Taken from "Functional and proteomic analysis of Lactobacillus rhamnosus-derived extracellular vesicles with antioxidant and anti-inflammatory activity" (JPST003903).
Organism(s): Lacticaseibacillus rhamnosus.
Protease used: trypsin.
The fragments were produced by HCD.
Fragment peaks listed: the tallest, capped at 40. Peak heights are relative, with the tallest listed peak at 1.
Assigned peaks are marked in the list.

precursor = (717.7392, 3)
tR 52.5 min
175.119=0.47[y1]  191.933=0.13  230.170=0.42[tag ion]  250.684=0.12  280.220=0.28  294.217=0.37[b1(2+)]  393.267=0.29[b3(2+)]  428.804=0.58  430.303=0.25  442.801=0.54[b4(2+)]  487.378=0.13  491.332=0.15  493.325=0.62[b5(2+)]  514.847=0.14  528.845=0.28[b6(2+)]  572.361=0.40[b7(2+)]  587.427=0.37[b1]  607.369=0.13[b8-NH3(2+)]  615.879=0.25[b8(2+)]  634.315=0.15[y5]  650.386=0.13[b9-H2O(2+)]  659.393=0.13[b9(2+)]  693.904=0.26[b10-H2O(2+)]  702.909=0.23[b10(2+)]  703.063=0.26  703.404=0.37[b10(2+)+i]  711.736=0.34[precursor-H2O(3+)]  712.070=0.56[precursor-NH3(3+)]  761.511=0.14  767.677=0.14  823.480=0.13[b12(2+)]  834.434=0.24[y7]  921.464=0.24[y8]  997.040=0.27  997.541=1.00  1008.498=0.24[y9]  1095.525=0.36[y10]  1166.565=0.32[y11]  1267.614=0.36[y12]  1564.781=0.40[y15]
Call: [TMT6plex]-K[TMT6plex]PTVTASSSSLQTTER - 99%
Modified residues: a TMT 6/10/11-plex tag on the N-terminus and a TMT 6/10/11-plex tag on K1
Chemical formula: C85[13C]8H161N23[15N]2O32
Theoretical neutral mass: 2150.1949 Da
Precursor mass error: +0.4 ppm
Intensity explained: 71%
Stretches of unproven order: P2-T3, T13-E15